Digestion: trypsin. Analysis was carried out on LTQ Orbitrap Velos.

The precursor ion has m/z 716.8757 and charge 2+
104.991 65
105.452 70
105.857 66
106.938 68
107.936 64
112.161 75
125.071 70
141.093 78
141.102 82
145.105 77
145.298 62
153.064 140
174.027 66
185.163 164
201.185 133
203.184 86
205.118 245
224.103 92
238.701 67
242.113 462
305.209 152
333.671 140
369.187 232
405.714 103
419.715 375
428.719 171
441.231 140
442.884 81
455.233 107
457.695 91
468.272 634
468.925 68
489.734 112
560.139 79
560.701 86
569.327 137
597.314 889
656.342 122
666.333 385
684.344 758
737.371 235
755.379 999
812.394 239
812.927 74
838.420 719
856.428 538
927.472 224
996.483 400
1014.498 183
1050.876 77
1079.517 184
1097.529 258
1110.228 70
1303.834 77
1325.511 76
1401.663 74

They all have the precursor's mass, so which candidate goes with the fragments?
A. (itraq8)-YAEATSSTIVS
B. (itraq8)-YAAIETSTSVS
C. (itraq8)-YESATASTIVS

Answer: C ((itraq8)-YESATASTIVS). Count the b and y ions that match: 4 for A, 2 for B and 8 for C.

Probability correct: 99%
Fragment ions: 205.12: y2, 468.27: b1, 597.31: b2, 684.34: b3, 755.38: b4, 856.43: b5, 927.47: b6, 1014.50: b7, 666.33: b3-18, 737.37: b4-18, 838.42: b5-18, 996.48: b7-18, 1097.53: b8-18, 305.21: intact tag